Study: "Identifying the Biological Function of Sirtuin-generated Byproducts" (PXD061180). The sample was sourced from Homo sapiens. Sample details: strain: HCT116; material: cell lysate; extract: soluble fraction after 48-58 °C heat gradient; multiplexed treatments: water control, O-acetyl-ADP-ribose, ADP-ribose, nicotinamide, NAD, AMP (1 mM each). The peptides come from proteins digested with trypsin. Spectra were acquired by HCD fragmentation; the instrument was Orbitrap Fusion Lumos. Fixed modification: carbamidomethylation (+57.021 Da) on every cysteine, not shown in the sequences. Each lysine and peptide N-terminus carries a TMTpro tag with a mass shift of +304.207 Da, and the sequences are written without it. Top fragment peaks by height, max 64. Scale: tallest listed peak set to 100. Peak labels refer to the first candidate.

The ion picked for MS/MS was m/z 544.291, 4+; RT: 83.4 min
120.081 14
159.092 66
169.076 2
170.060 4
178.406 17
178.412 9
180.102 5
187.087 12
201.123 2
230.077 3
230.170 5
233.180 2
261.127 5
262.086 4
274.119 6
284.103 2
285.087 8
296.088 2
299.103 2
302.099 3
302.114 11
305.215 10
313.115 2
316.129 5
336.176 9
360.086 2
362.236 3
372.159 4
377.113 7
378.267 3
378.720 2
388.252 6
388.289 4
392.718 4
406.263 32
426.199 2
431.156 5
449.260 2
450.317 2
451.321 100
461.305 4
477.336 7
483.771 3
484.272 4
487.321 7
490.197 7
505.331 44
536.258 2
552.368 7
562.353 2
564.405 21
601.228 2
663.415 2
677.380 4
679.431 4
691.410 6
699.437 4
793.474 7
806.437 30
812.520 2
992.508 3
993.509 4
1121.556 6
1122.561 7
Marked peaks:
  451.321 y1 +K
  564.405 y2 +I
  679.431 y3 +D
  793.474 y4 +N
  406.263 b1 +T
  505.331 b2 +V
  691.410 b3 +W
  806.437 b4 +D
  992.508 b5 +W
  1121.556 b6 +E
  487.321 b2-18
  378.267 a1
  477.336 a2
  663.415 a3
  230.077 int(ND)
  261.127 int(LM(ox))
  262.086 int(M(ox)N)
  274.119 int(WD-28)
  302.114 int(WD)
  316.129 int(WE)
  377.113 int(M(ox)ND)
  431.156 int(DWE)
  490.197 int(LM(ox)ND)
  159.092 imm. W
  305.215 tag ion
  1122.561 b6 isotope
Proposed peptide: TVWDWELM(ox)NDIK
Certainty: 99%
Modifications: oxidation on M8; Calculated monoisotopic mass: 2173.1375 Da; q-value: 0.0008; Protein's organism: Homo sapiens